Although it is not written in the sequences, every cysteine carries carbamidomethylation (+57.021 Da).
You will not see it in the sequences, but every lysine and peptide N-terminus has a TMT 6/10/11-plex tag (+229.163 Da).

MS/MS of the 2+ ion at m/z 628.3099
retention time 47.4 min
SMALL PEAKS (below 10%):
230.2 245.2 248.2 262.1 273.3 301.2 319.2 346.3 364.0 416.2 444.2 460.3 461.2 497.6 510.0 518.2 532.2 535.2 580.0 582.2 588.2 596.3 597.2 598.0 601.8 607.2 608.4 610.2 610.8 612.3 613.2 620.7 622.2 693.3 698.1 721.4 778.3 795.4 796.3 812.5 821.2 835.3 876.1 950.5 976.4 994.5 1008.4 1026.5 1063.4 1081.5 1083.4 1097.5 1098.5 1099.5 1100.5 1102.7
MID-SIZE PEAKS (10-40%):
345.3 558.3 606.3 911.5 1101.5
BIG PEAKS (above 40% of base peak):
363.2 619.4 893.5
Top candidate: DVNYGDTSR
Confidence: 99%
Modifications: only the fixed ones
Molecular formula: C49[13C]4H83N14[15N]O20
Calculated monoisotopic mass: 1254.6043 Da
Precursor error: +0.7 ppm
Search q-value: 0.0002
Order not shown by the fragments: none
Fragment annotation: y(2)+ at 262.1, y(3)+ at 363.2, y(5)+ at 535.2, y(7)+ at 812.5, y(8)+ at 911.5, b(1)+ at 345.3, b(2)+ at 444.2, b(3)+ at 558.3, b(4)+ at 721.4, b(5)+ at 778.3, b(6)+ at 893.5, b(7)+ at 994.5, b(8)+ at 1081.5, y(2)-NH3+ at 245.2, y(7)-NH3+ at 795.4, a(2)+ at 416.2, parent-H2O++ at 619.4, y(3)+ isotope at 364.0

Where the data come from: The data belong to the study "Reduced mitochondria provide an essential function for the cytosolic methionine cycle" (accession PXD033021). Organism(s): Paratrimastix pyriformis. Experimental condition: material: cells; tmt channels: differential centrifugation subcellular fractions (LOPIT). Protease used: trypsin. These are CID spectra acquired on Orbitrap Fusion. Low-resolution MS/MS; allow 0.5 m/z on fragment masses.